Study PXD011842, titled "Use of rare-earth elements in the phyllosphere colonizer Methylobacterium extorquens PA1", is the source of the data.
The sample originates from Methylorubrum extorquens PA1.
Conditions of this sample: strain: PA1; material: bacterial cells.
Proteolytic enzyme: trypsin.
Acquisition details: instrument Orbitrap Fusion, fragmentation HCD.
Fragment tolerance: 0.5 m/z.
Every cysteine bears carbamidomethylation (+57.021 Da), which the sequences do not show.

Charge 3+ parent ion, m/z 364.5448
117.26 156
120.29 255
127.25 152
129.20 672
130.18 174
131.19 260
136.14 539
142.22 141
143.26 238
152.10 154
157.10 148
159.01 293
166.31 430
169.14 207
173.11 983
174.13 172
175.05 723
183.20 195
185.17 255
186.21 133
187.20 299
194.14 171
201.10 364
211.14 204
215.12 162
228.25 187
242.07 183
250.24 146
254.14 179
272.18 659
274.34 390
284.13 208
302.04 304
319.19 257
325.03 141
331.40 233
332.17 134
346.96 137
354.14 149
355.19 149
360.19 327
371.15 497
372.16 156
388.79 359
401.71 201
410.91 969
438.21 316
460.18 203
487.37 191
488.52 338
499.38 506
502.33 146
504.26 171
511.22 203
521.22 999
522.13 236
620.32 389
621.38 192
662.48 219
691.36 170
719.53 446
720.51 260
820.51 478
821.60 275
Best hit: ASLTGYKVPR
Conf.: 99%
Close rivals: none found
Modifications: none
Formula: C49H82N14O14
Backbone bonds with an ion: 7 of 9
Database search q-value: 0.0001
Neutral mass: 1090.613 Da
Peaks accounted for: 175.05 (y(1)), 371.15 (y(3)), 499.38 (y(4)), 250.24 (y(4)(2+)), 662.48 (y(5)), 719.53 (y(6)), 360.19 (y(6)(2+)), 274.34 (y(7)(3+)), 159.01 (b(2)), 157.10 (y(1)-18), 131.19 (a(2)), 254.14 (b(3)-18 or y(2)-18), 272.18 (y(2) or b(3)), 401.71 (b(8)-18(2+) or y(7)-18(2+)), 410.91 (y(7)(2+) or b(8)(2+)), 820.51 (y(7) or b(8)), 136.14 (imm Y), 372.16 (y(3)+i), 720.51 (y(6)+i)